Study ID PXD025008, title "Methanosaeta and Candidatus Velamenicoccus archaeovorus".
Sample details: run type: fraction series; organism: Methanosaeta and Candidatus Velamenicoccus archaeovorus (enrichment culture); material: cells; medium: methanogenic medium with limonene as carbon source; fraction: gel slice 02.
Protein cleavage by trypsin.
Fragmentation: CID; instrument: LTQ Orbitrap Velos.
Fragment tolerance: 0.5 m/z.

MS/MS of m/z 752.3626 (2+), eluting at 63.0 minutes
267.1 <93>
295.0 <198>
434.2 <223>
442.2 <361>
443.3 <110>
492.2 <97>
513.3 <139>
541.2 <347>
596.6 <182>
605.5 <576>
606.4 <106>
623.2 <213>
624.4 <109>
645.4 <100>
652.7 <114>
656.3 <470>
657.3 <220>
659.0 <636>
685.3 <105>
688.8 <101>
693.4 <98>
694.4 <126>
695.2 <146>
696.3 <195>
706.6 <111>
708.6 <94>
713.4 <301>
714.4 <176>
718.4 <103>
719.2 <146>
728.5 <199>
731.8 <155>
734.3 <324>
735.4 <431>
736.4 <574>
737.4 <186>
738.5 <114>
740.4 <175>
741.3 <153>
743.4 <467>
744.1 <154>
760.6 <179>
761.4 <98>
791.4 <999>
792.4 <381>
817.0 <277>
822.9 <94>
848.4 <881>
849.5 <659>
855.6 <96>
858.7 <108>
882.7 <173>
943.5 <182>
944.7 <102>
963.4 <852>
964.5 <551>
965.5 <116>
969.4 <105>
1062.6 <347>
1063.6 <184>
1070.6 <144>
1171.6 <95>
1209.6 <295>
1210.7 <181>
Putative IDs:
- FFFVDGPPYTTGR [90%]
Modified residues: none | Formula: C73H98N16O19 | Bonds covered: 8 of 12 | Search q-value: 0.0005 | Precursor neutral mass: 1502.711 Da | Order not fixed by the main ion series: P8-Y9, T11-R13
What each peak is:
267.1 <93> (a2)
295.0 <198> (b2)
434.2 <223> (y4)
442.2 <361> (b3)
443.3 <110> (b3 isotope)
492.2 <97> (unassigned)
513.3 <139> (a4)
541.2 <347> (b4)
596.6 <182> (unassigned)
605.5 <576> (y11++)
606.4 <106> (unassigned)
623.2 <213> (unassigned)
624.4 <109> (unassigned)
645.4 <100> (unassigned)
652.7 <114> (unassigned)
656.3 <470> (b5)
657.3 <220> (b5 isotope)
659.0 <636> (unassigned)
685.3 <105> (a6)
688.8 <101> (unassigned)
693.4 <98> (unassigned)
694.4 <126> (y6)
695.2 <146> (b6-H2O)
696.3 <195> (unassigned)
706.6 <111> (unassigned)
708.6 <94> (unassigned)
713.4 <301> (b6)
714.4 <176> (b6 isotope)
718.4 <103> (unassigned)
719.2 <146> (unassigned)
728.5 <199> (unassigned)
731.8 <155> (unassigned)
734.3 <324> (unassigned)
735.4 <431> (unassigned)
736.4 <574> (unassigned)
737.4 <186> (unassigned)
738.5 <114> (unassigned)
740.4 <175> (unassigned)
741.3 <153> (unassigned)
743.4 <467> (precursor-H2O++)
744.1 <154> (unassigned)
760.6 <179> (unassigned)
761.4 <98> (unassigned)
791.4 <999> (y7)
792.4 <381> (y7 isotope)
817.0 <277> (unassigned)
822.9 <94> (unassigned)
848.4 <881> (y8)
849.5 <659> (unassigned)
855.6 <96> (unassigned)
858.7 <108> (unassigned)
882.7 <173> (unassigned)
943.5 <182> (unassigned)
944.7 <102> (unassigned)
963.4 <852> (y9)
964.5 <551> (y9 isotope)
965.5 <116> (unassigned)
969.4 <105> (unassigned)
1062.6 <347> (y10)
1063.6 <184> (y10 isotope)
1070.6 <144> (b9)
1171.6 <95> (b10)
1209.6 <295> (y11)
1210.7 <181> (y11 isotope)